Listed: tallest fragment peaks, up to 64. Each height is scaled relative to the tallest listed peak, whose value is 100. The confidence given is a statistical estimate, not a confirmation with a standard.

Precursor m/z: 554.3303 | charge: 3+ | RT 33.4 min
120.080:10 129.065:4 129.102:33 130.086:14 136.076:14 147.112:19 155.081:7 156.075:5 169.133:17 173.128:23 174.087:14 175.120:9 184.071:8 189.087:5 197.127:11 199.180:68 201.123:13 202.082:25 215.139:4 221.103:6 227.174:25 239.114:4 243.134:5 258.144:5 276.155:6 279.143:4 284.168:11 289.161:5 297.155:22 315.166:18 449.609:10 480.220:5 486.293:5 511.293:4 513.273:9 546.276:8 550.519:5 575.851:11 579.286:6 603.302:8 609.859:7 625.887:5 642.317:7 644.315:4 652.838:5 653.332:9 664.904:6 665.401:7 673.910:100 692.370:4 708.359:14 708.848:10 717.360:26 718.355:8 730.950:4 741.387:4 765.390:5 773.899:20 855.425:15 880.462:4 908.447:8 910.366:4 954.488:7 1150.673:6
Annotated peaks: y(1)-H2O+ (129.10); y(1)-NH3+ (130.09); y(1)+ (147.11); a(2)+ (174.09); b(2)-H2O+ (184.07); b(2)+ (202.08); y(2)-H2O+ (258.14); y(2)+ (276.16); b(3)-H2O+ (297.16); b(3)+ (315.17); y(12)+++ (449.61); y(4)+ (486.29); b(5)+ (511.29); y(10)++ (575.85); y(12)-H2O++ (664.90); y(12)-NH3++ (665.40); y(12)++ (673.91)
Proposed peptide: NSIPVSPVRPKPIEK 90%
Modifications: none
Theoretical neutral mass: 1659.9672 Da
Precursor error: +1.1 ppm
Intensity explained: 40%
Cleavages seen: 6 of 14
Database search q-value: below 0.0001
Source protein: SH3 and PX domain-containing protein 2A (SH3PXD2A, Q5TCZ1)
Residues: 1051-1065
Taxon: Homo sapiens

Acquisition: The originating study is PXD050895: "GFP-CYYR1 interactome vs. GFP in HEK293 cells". Organism of origin: Homo sapiens. Conditions of this sample: strain: HEK293; material: cell lysate; extract: GFP-Trap affinity pull-down. Proteolysis: trypsin. Spectra were recorded on Q Exactive HF-X using HCD fragmentation.